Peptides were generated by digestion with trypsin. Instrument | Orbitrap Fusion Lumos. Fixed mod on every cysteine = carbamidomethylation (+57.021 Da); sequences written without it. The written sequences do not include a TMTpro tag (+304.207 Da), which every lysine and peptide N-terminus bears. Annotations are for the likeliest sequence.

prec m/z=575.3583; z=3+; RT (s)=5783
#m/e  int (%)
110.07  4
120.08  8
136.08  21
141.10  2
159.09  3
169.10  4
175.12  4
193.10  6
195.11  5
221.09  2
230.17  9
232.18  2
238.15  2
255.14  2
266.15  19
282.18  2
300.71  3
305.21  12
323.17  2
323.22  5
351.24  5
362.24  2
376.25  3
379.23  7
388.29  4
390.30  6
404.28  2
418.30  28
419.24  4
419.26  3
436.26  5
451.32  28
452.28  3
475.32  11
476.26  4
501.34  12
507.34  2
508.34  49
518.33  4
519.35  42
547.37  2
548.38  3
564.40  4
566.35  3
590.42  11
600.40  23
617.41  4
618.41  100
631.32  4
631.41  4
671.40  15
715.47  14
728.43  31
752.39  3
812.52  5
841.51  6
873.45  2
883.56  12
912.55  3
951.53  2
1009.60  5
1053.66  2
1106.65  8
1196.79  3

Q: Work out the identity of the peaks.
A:
imm Y	136.08
internal PA-CO	141.10
internal PA	169.10
internal GY-CO	193.10
internal PP	195.11
internal GY	221.09
internal PPA	266.15
internal PAL	282.18
whole tag	305.21
internal PPAL	379.23
a(1)	390.30
b(1)	418.30
internal PPALG	436.26
y(1)	451.32
b(2)-H2O	501.34
y(2)	508.34
b(2)	519.35
a(3)	590.42
b(3)-H2O	600.40
b(3)	618.41
y(3)	671.40
b(4)	715.47
y(4)	728.43
b(5)	812.52
y(5)	841.51
b(6)	883.56
y(6)	912.55
y(7)	1009.60
b(8)	1053.66
y(8)	1106.65

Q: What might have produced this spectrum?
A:
1) LTVPPALGYGK - 99%